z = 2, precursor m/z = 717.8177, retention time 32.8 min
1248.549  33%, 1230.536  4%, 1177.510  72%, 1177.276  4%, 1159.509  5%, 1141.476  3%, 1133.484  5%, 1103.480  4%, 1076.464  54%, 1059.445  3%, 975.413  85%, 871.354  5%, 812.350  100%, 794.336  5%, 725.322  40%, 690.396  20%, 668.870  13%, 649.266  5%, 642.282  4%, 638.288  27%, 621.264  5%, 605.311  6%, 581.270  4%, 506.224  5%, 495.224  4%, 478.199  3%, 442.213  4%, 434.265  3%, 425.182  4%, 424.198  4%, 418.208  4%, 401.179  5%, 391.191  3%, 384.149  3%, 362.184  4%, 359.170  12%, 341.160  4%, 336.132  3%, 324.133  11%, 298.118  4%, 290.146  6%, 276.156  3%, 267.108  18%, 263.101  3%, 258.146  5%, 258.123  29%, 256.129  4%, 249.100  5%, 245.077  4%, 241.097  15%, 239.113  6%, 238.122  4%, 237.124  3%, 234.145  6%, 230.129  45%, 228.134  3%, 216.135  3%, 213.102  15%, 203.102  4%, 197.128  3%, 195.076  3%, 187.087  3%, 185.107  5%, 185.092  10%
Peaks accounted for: 290.146 is y2 +DR; 418.208 is y3 +Q; 581.270 is y4 +Y; 638.288 is y5 +G; 725.322 is y6 +S; 812.350 is y7 +S; 975.413 is y8 +Y; 1076.464 is y9 +T; 1177.510 is y10 +T; 1248.549 is y11 +A; 258.123 is b2 +WA; 359.170 is b3 +T; 401.179 is y3-NH3; 621.264 is y5-NH3; 794.336 is y7-H2O; 1059.445 is y9-NH3; 1159.509 is y10-H2O; 1230.536 is y11-H2O; 341.160 is b3-H2O; 442.213 is b4-H2O; 230.129 is a2; 185.092 is TT-H2O internal; 203.102 is TT internal
ID: WATTYSSGYQDR
Certainty: 0.99
PTMs: none
Chemical formula: C63H87N17O22
Share of listed intensity explained: 71%
Cleavages seen: 10 of 11
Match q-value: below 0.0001
From protein: Uncharacterized protein (LMXM_28_0740, E9AZN6)
Residues: 310-321
Taxon: Leishmania mexicana
Observed mass: 1433.621 Da
Order not fixed by the main ion series: D11-R12

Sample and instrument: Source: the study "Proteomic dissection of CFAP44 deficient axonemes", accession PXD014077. The sample is from Leishmania mexicana MHOM/GT/2001/U1103. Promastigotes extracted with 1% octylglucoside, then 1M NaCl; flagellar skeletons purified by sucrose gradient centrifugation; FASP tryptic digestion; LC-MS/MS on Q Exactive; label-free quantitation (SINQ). Sample conditions: strain: MHOM/GT/2001/U1103 Cas9 T7; material: flagellar skeletons (axonemes) of promastigotes; genotype: parental (Cas9 T7); extract: detergent- and salt-insoluble flagellar skeleton fraction. Protease for the digest: trypsin. Mass spectrometer Q Exactive, fragmentation HCD.